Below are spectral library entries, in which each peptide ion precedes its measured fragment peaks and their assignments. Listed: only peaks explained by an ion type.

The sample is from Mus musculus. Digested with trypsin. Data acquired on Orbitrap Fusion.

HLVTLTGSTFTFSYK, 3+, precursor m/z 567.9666
147.113	152 y(1);
221.129	216 internal-TF-CO;
223.156	220 a(2);
249.124	116 internal-TF;
251.151	470 b(2);
310.177	164 y(2);
324.199	368 b(6)-H2O(2+);
332.209	117 b(3)-H2O;
350.220	244 b(3);
352.709	156 b(7)-H2O(2+);
397.209	367 y(3);
433.257	429 b(4)-H2O;
438.221	159 y(7)-H2O(2+);
451.268	642 b(4);
536.359	147 a(5);
544.278	395 y(4);
546.341	362 b(5)-H2O;
564.352	617 b(5);
645.326	867 y(5);
647.385	155 b(6)-H2O;
665.397	122 b(6);
704.410	157 b(7)-H2O;
722.419	234 b(7);
791.438	301 b(8)-H2O;
792.397	999 y(6);
892.488	117 b(9)-H2O;
893.443	397 y(7);
980.473	219 y(8);
1019.482	123 y(9)-H2O;
1037.493	398 y(9)
Probability: 99%